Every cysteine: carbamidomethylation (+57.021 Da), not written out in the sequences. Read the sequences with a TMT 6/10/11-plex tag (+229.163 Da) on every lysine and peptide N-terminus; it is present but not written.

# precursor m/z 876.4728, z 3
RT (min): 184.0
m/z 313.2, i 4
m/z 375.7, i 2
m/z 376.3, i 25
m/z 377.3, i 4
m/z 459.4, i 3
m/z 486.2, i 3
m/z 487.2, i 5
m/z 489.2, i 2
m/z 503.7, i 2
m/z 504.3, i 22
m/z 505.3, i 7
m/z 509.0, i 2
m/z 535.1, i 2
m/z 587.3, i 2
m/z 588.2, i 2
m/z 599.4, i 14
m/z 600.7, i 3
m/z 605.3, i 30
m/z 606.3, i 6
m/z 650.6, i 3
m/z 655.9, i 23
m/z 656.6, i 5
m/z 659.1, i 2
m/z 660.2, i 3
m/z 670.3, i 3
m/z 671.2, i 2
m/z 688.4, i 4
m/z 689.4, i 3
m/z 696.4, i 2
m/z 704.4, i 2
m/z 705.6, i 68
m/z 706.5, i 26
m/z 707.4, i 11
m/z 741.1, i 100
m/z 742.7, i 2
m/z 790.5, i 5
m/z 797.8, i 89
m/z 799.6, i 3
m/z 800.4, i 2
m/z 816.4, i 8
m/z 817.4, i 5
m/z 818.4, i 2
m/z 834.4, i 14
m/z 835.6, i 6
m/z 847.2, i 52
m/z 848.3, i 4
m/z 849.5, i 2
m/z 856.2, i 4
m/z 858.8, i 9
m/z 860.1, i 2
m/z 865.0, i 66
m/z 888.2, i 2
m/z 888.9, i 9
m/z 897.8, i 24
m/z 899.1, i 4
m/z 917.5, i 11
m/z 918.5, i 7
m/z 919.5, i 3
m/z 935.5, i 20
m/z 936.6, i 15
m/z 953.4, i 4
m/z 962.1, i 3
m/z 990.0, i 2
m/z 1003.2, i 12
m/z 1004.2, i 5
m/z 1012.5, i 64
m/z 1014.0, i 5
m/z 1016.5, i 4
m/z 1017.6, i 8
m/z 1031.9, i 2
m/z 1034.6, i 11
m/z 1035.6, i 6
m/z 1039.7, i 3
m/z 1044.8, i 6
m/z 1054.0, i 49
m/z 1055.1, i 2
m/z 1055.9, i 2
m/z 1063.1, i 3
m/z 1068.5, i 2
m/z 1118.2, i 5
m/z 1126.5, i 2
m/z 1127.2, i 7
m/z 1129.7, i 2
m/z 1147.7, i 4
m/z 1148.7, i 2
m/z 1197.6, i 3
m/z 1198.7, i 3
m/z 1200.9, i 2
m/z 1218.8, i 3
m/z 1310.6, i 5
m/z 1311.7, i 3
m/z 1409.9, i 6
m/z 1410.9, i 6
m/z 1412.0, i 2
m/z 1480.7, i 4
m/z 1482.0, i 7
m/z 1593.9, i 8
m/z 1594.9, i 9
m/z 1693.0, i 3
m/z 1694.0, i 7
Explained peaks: y1 +K (376.3), y2 +Q (504.3), y3 +T (605.3), y5 +QT (834.4), y6 +T (935.5), y7 +V (1034.6), y8 +I (1147.7), y9 +A (1218.8), b5 (790.5), b7 +YD (1068.5), b8 +E (1197.6), b8++ (599.4), b9 +L (1310.6), b9++ (655.9), b10++ +V (705.6), b11 +A (1480.7), b11++ (741.1), b12 +I (1593.9), b12++ (797.8), b13 +V (1693.0), b13++ (847.2), b14++ +T (897.8), b16++ +QT (1012.5), b18++ +TQ (1126.5), y4-H2O (688.4), y5-H2O (816.4), y6-H2O (917.5), y7-H2O (1016.5), y8-H2O (1129.7), b16-H2O++ (1003.2), b17-H2O++ (1054.0), b14-H2O++ or b14-NH3++ (888.9), y7-NH3 or y16-H2O++ (1017.6), y1 iso1 (377.3), y2 iso1 (505.3), y3 iso1 (606.3), y5-H2O iso1 (817.4), y5 iso1 (835.6), y6 iso1 (936.6), y7 iso1 (1035.6), y8 iso1 (1148.7), b9 iso1 (1311.7), b12 iso1 (1594.9)
Top candidate: CVSDVYDELVAIVTQTTQK (99%)
Chemical formula: C109[13C]8H193N25[15N]2O38S; Calculated monoisotopic mass: 2626.3930 Da; Precursor error: +1.4 ppm; Explained intensity: 73%; Bond coverage: 12 of 18; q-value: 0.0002; Protein match: dynamin GTPase (PAPYR_3413, A0ABQ8UNK2); Taxon: Paratrimastix pyriformis; Stretches of unproven order: C1-V5, Y6-D7, Q15-T16

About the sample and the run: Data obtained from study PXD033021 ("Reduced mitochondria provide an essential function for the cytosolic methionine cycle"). Sample: Paratrimastix pyriformis. Sample details: material: cells; tmt channels: differential centrifugation subcellular fractions (LOPIT). Proteins were proteolysed with trypsin. Spectra were recorded on Orbitrap Fusion using CID fragmentation. Fragment tolerance: 0.5 m/z.